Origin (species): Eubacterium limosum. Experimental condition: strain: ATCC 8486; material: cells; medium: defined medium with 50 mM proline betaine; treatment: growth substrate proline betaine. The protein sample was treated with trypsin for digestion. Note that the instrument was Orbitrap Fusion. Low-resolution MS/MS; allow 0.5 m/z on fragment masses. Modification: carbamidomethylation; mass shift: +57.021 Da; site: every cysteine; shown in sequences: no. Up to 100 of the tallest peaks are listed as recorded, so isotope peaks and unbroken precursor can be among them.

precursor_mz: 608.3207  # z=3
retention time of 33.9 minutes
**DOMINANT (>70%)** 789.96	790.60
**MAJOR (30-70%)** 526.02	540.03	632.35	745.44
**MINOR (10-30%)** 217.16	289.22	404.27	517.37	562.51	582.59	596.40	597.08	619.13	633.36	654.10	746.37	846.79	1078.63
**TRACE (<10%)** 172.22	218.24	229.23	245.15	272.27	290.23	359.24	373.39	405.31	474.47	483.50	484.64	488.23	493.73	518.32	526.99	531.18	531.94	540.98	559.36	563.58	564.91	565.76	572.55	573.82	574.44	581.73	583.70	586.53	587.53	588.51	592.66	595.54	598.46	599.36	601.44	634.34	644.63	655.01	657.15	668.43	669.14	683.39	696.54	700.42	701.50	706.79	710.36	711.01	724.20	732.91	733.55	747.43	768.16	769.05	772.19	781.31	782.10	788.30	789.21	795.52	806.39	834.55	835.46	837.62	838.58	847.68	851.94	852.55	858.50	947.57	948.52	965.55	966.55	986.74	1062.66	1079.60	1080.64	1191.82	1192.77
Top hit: MINEVLHQIIDLDNR
Assignment confidence: 99%
Modified residues: none
Formula: C78H131N23O25S
Precursor error: -0.2 ppm
Intensity explained: 59%
Cleavages seen: 12 of 14
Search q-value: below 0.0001
Observed mass: 1821.940 Da
Peaks accounted for: 217.16 [a2], 245.15 [b2], 289.22 [y2], 359.24 [b3], 373.39 [y6 2+], 404.27 [y3], 405.31 [y3 13C], 483.50 [b8 2+], 488.23 [b4], 517.37 [y4], 518.32 [y4 13C], 540.03 [b9 2+], 562.51 [y9 2+], 587.53 [b10-H2O 2+ or b5], 596.40 [b10 2+], 619.13 [y10 2+], 632.35 [y5], 633.36 [y5 13C], 654.10 [b11 2+], 668.43 [y11 2+], 700.42 [b6], 710.36 [b12 2+], 732.91 [y12 2+], 745.44 [y6], 746.37 [y6 13C], 768.16 [b13 2+], 789.96 [y13 2+], 846.79 [y14 2+], 965.55 [b8], 966.55 [b8 13C], 1078.63 [b9], 1079.60 [b9 13C]